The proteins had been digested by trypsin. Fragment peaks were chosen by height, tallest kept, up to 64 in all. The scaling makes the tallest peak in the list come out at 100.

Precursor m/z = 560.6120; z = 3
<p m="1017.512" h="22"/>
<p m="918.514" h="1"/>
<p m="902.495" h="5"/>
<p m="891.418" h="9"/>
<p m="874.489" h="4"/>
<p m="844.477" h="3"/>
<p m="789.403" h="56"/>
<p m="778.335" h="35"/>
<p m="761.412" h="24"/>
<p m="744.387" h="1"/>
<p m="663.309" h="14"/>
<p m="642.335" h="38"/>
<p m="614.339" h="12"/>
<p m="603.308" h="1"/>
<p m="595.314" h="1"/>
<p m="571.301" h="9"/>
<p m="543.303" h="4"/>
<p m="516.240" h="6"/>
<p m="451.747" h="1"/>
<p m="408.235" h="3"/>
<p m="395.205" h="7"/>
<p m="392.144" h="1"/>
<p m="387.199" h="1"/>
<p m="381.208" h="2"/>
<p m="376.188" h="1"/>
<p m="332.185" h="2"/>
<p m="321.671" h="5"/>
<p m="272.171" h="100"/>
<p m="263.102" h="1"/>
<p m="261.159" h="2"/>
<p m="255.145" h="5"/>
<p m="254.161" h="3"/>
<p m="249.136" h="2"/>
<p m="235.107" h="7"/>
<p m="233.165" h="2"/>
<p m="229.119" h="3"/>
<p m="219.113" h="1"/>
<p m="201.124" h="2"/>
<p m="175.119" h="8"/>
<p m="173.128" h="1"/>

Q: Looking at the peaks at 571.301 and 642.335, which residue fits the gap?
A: They sit 71.034 apart, and that matches alanine (A) (residue mass 71.037).

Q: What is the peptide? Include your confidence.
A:
* RPPGYAFLDFEDPR (99%)

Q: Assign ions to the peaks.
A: y2 272.171 | b7 789.403 | b6 642.335 | y6 778.335 | a7 761.412 | b9 1017.512 | y5 663.309 | a6 614.339 | y7 891.418 | b5 571.301 | y1 175.119 | b7²⁺ 395.205 | internal YA 235.107 | y4 516.240 | b8 902.495 | y2-NH3 255.145 | b6²⁺ 321.671 | a8 874.489 | a5 543.303 | internal LD 229.119 | b4 408.235 | b2 254.161 | internal FL-CO 233.165 | internal LD-CO 201.124 | internal FL 261.159 | b8²⁺ 451.747 | internal DFE 392.144 | internal FLD 376.188 | y3 387.199 | internal AF 219.113 | internal DF 263.102

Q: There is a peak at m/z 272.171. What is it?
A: The ion y2 gives the peak at m/z 272.171; it corresponds to the last 2 residues (PR), charge 1+.

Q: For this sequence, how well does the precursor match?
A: A theoretical m/z of 560.6107 puts the error at +2.3 ppm.

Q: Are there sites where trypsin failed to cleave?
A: The peptide contains none.